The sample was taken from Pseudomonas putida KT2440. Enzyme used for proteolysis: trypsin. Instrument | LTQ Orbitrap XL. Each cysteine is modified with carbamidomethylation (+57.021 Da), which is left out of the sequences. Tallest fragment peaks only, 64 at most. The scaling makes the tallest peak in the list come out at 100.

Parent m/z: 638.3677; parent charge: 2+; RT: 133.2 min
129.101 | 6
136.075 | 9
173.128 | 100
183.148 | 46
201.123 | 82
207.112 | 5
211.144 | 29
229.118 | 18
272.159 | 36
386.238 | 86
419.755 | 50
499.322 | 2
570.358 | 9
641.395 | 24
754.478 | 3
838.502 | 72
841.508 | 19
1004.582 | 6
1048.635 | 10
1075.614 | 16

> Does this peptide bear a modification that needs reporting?
Negative.

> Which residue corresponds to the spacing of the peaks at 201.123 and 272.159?
Delta = 71.036; match: alanine (A) (residue mass 71.037).

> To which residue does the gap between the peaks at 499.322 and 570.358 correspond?
The step is 71.036; alanine (A) has residue mass 71.037 and matches it.

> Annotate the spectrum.
386.238: y4+
499.322: y5+
570.358: y6+
641.395: y7+
754.478: y8+
841.508: y9+
1004.582: y10+
1075.614: y11+
201.123: b2+
272.159: b3+
129.101: y1-H2O+
173.128: a2+
183.148: internal IP-CO
211.144: internal IP
136.075: imm Y

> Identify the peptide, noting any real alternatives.
#1 TVAYSLAAIPAAK, 99%

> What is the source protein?
ATP-dependent DNA helicase DinG (dinG, Q88NS9), residues 69 to 81.

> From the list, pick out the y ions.
y4, y5, y6, y7, y8, y9, y10 and y11.

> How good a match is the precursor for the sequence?
Against the calculated m/z of 638.3690, the error is -2.0 ppm.